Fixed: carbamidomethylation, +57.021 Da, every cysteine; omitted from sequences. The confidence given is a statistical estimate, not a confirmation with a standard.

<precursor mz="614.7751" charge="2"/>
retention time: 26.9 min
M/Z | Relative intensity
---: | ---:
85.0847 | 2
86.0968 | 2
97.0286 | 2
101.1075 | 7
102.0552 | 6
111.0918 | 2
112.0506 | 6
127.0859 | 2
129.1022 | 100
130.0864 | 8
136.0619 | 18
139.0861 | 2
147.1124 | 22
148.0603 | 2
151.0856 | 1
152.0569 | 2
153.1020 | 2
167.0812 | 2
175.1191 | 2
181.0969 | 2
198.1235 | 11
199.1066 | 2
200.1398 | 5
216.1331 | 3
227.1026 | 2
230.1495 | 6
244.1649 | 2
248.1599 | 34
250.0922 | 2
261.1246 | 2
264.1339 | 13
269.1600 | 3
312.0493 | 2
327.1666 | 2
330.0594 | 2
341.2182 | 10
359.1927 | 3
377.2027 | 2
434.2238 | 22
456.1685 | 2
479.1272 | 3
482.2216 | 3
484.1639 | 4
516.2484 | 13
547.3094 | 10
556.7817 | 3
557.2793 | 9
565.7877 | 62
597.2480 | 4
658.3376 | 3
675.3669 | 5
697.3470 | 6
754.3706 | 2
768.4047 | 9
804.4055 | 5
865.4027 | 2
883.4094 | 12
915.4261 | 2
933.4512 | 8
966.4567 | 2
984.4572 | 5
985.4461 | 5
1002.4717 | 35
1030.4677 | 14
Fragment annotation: [(147.1124, "y1"), (248.1599, "y2"), (377.2027, "y3"), (434.2238, "y4"), (547.3094, "y5"), (675.3669, "y6"), (804.4055, "y7"), (933.4512, "y8"), (129.1022, "y1-H2O"), (130.0864, "y1-NH3"), (230.1495, "y2-H2O"), (359.1927, "y3-H2O"), (658.3376, "y6-NH3"), (1002.4717, "y9-H3PO4"), (198.1235, "b2-H3PO4"), (327.1666, "b3-H3PO4"), (697.3470, "b6-H3PO4"), (754.3706, "b7-H3PO4"), (883.4094, "b8-H3PO4"), (984.4572, "b9-H3PO4"), (101.1075, "a1"), (565.7877, "prec-H3PO4^2+"), (86.0968, "immonium L/I"), (102.0552, "immonium E")]
First choice: KS[Phospho]EEQIGETK [high, 99%]
PTMs: phosphorylation on S2
Formula: C47H82N13O23P
Matched intensity: 69%
Cleavages seen: 8 of 9
Precursor neutral mass: 1227.536 Da
Stretches of unproven order: K1-S2

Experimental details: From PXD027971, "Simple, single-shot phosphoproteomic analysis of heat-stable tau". The study's record names Macaca mulatta and Rattus norvegicus. Experimental condition: material: dorsolateral prefrontal cortex; time: 28.6 years of age; age group: aged; extract: heat-stable fraction, TiO2 phosphopeptide enrichment. The enzyme used for digestion was trypsin. The spectra were recorded on Q Exactive.